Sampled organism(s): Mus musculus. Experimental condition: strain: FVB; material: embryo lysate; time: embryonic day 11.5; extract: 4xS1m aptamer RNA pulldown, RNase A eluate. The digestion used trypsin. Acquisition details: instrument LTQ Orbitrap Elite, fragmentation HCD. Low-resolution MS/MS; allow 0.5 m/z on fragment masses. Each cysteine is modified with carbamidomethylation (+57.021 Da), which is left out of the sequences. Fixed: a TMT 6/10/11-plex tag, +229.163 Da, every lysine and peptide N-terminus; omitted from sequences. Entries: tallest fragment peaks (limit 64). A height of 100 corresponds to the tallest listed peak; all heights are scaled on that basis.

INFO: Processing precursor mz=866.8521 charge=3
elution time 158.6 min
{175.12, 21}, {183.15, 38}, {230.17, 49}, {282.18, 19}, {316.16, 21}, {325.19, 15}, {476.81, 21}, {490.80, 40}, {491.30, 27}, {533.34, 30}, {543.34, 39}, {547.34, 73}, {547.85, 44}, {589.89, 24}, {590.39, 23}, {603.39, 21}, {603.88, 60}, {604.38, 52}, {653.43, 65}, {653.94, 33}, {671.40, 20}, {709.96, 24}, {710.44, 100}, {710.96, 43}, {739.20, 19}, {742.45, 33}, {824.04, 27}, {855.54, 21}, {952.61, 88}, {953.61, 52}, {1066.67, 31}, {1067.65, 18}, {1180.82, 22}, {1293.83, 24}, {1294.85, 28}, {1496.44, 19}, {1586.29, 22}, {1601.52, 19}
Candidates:
* TYKELLVNLNPIAQPLASR (prob. 0.99)
Theoretical neutral mass: 2597.5311 Da; Precursor mass error: +1.3 ppm; Cleavages seen: 12 of 18; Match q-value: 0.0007; Organism: Mus musculus; Measured neutral mass: 2597.534 Da; Residues whose order the peaks leave open: T1-E4, P15-S18
Matched peaks: y1+ (175.12); y5+ (543.34); y6+ (671.40); y7+ (742.45); y8+ (855.54); y9+ (952.61); y9++ (476.81); y10+ (1066.67); y11++ (590.39); y12+ (1293.83); b4++ (490.80); b5++ (547.34); b6++ (603.88); b8++ (710.44); b10++ (824.04); y3-NH3+ (316.16); b7++ or y6-H2O+ (653.43); y9+ isotope (953.61); y10+ isotope (1067.65)